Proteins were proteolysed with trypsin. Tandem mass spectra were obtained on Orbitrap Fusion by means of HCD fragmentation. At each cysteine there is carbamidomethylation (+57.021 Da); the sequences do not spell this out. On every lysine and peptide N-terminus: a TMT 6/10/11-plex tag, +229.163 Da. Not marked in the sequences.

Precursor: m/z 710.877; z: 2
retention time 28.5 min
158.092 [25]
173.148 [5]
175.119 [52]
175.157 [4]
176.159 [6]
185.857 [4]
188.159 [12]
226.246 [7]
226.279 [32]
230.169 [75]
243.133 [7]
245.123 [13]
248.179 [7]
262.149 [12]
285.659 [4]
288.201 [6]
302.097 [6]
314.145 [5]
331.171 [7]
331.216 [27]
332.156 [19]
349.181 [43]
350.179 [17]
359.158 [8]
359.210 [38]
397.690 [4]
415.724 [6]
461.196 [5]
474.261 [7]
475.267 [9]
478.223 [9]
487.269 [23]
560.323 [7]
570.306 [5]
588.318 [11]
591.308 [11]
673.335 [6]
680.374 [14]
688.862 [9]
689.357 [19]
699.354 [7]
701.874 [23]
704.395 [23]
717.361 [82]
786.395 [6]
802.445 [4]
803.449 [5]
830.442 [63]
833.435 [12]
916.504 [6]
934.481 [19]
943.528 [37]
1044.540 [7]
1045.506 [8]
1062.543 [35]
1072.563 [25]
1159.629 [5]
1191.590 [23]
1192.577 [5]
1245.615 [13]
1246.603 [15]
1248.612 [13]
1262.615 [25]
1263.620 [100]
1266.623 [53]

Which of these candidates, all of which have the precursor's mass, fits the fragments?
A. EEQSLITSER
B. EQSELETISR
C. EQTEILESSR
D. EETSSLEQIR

Option C: EQTEILESSR. Matched b and y ion counts: 3 for A, 6 for B, 16 for C and 4 for D.

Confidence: 99%
Identified fragments: y1-NH3 158.092, y1 175.119, tag ion 230.169, internal-EI 243.133, y2-NH3 245.123, y2 262.149, y3-H2O 331.171, a1 331.216, y3-NH3 332.156, y3 349.181, internal-QTE 359.158, b1 359.210, y4-NH3 461.196, y4 478.223, b2 487.269, a3 560.323, b3-H2O 570.306, b3 588.318, y5 591.308, b4-H2O 699.354, precursor-H2O++ 701.874, y6 704.395, b4 717.361, a5 802.445, b5 830.442, y7 833.435, y8 934.481, b6 943.528, y9-H2O 1044.540, y9-NH3 1045.506, y9 1062.543, b7 1072.563